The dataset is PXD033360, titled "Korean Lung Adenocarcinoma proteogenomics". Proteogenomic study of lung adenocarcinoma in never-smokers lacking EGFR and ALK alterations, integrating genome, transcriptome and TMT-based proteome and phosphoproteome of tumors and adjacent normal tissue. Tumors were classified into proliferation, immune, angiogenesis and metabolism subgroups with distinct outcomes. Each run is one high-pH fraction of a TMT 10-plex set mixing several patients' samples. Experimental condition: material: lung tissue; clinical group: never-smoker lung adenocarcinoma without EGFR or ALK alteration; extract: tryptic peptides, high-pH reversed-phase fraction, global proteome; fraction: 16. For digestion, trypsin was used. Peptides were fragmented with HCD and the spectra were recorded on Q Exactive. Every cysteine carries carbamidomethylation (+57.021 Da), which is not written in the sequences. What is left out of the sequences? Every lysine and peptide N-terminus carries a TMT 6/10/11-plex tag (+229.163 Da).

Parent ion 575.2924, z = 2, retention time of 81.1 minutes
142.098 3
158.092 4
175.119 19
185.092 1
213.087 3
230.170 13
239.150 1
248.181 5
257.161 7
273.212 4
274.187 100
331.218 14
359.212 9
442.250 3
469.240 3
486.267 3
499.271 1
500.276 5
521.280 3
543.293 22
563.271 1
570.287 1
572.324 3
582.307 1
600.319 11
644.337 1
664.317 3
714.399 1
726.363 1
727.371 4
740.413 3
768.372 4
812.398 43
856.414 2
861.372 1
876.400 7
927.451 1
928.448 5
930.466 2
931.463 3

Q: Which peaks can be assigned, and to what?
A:
y2	274.187
b6-CH4SO	812.398
parent-CH4SO++	543.293
y1	175.119
a1	331.218
cleaved tag	230.170
b4-CH4SO	600.319
b1	359.212
y2-NH3	257.161
b6	876.400
y1-NH3	158.092
y7-CH4SO	727.371
b2-CH4SO	442.250
internal PD	213.087
y4	486.267
y4-NH3	469.240
b4	664.317
b3-CH4SO	499.271
y6	644.337
y5-NH3	570.287
internal PD-CO	185.092
b3	563.271

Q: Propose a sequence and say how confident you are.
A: EM[Oxidation]GTPDVR, probability 99%

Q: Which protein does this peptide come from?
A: Large ribosomal subunit protein eL31 (RPL31, P62899), residues 56 to 63.

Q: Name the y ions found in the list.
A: y1, y2, y4 and y6.